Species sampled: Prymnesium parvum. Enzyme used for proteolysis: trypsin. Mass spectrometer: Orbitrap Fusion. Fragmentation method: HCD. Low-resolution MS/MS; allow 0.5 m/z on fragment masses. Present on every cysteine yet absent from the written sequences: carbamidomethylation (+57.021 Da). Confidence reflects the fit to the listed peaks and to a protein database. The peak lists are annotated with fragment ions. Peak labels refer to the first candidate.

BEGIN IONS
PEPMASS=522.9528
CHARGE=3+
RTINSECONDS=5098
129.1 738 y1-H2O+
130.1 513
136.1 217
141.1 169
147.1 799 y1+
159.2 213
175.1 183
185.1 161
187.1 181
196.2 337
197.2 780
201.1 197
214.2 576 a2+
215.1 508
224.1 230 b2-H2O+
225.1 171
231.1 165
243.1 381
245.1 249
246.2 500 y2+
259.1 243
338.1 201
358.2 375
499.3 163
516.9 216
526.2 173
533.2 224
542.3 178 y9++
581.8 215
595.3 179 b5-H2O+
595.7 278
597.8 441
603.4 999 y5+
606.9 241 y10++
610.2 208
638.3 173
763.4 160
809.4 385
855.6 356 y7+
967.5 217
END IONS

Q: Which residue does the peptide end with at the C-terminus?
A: K = lysine.

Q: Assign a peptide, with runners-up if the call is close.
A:
1. QLLEEVDHPFIVK (confidence 99%)

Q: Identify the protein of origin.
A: cGMP-dependent protein kinase (AB1Y20_008845, A0AB34IRN6), residues 522 to 534.

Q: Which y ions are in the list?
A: y1, y2, y5, y7, y9 and y10.

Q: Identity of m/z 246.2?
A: Assignment for m/z 246.2: y2+, i.e. the last 2 residues (VK), charge 1+.